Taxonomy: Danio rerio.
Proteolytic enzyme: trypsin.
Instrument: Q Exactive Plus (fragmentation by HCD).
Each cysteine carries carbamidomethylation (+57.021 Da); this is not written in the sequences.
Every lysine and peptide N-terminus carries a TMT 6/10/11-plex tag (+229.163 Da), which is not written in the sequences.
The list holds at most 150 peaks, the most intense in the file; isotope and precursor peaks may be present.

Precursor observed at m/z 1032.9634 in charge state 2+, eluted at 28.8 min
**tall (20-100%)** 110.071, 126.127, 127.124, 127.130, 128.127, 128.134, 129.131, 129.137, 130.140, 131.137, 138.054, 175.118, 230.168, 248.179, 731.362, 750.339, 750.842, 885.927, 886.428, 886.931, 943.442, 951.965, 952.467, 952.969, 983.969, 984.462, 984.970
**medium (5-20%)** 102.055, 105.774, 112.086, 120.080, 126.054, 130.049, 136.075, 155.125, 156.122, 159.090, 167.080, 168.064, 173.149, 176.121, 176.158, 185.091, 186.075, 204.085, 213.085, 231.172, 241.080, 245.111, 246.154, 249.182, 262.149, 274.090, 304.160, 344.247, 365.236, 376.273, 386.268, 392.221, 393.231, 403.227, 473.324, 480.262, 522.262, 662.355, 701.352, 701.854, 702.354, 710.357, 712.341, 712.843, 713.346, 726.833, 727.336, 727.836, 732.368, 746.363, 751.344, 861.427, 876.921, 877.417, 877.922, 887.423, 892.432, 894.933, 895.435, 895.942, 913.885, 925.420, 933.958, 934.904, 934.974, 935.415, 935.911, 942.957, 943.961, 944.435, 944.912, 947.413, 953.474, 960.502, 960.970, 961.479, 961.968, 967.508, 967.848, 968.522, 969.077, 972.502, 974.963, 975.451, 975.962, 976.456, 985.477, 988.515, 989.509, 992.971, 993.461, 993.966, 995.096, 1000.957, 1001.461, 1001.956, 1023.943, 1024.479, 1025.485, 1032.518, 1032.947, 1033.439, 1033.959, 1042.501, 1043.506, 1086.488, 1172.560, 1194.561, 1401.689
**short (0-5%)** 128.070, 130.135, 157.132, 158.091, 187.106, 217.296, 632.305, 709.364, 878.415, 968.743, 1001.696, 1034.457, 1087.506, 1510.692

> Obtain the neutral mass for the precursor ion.
M = (m/z − 1.00728) × 2 = 2063.912 Da.

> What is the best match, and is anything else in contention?
#1 YSTQM(+15.99)S(+79.97)VPDQAELDR (probable)
#2 YST(+79.97)QM(+15.99)SVPDQAELDR (unlikely)
The fragments leave the site open.

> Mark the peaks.
175.118 [y1+], 403.227 [y3+], 731.362 [y6+], 943.442 [y8+], 1042.501 [y9+], 393.231 [b1+], 480.262 [b2+], 709.364 [b4+], 158.091 [y1-NH3+], 925.420 [b6-H3PO4+], 365.236 [a1+], 983.969 [precursor-H3PO4++], 1000.957 [precursor-CH4SO++], 1023.943 [precursor-H2O++], 1032.947 [precursor++], 102.055 [imm E], 112.086 [imm R-NH3], 136.075 [imm Y], 230.168 [intact tag], 126.127 [reporter ion], 127.124 [reporter ion], 127.130 [reporter ion], 128.127 [reporter ion], 128.134 [reporter ion], 129.131 [reporter ion], 129.137 [reporter ion], 130.135 [reporter ion], 130.140 [reporter ion], 131.137 [reporter ion], 176.121 [y1+ M+1], 231.172 [intact tag M+1], 732.368 [y6+ M+1], 1001.461 [precursor-CH4SO++ M+1], 1001.956 [precursor-CH4SO++ M+2], 1043.506 [y9+ M+1]

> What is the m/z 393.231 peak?
The ion b1+ gives the peak at m/z 393.231; it corresponds to the first residue (Y), charge 1+.